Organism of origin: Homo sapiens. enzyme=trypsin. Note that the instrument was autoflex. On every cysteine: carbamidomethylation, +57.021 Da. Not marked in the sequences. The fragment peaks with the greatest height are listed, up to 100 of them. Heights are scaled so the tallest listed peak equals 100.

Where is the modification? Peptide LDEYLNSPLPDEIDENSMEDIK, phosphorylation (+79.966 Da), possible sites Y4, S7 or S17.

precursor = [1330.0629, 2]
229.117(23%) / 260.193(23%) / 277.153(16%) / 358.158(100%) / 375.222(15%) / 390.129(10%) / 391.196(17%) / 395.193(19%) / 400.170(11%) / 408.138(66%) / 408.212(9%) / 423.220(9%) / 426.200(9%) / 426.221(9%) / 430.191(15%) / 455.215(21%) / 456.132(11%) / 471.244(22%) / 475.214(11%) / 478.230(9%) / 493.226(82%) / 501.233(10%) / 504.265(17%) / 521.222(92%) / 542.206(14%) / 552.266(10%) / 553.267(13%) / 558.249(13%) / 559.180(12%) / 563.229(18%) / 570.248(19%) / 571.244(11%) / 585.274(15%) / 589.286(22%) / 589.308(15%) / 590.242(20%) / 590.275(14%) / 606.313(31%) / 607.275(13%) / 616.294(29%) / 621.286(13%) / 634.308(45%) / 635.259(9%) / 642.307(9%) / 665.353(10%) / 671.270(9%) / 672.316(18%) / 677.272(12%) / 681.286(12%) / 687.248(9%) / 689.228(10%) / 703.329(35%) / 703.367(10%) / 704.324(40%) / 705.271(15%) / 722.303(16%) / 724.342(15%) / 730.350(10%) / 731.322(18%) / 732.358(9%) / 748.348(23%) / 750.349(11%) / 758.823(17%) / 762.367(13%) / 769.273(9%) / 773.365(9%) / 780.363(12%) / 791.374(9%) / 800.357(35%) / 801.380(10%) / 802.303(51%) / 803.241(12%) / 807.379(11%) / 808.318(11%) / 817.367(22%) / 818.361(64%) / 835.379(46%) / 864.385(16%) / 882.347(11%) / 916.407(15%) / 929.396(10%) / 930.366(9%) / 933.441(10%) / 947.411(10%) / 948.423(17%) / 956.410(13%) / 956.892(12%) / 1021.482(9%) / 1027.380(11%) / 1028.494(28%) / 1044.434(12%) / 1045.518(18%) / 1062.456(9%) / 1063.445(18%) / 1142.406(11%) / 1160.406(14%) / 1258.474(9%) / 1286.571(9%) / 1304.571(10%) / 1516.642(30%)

The answer is S17, corresponding to LDEYLNSPLPDEIDENS(ph)MEDIK. The signal assigned to y6 at 802.303, b7 at 835.379 and b9 at 1045.518 is compatible with S17 and not with S7. Ion(s) b4 at 521.222, y6 at 802.303 and b7 at 835.379: match for S17, no match for Y4.

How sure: firm
Ion assignments:
  260.193 y2
  375.222 y3
  504.265 y4
  802.303 y6
  1160.406 y9
  229.117 b2
  358.158 b3
  521.222 b4
  634.308 b5
  748.348 b6
  835.379 b7
  1045.518 b9
  704.324 y6-H3PO4
  947.411 y8-H3PO4
  1027.380 y8-H2O
  1142.406 y9-H2O
  1304.571 y11-H3PO4
  1516.642 y13-H3PO4
  758.823 y13-H3PO4^2+
  616.294 b5-H2O
  731.322 b6-NH3
  817.367 b7-H2O
  818.361 b7-NH3
  1028.494 b9-NH3
  493.226 a4
  606.313 a5
  807.379 a7
  277.153 internal YL
  390.129 internal DEY-H2O
  391.196 internal YLN
  408.138 internal DEY
  423.220 internal PLPD
  455.215 internal LPDE
  478.230 internal YLNS
  552.266 internal PLPDE
  665.353 internal PLPDEI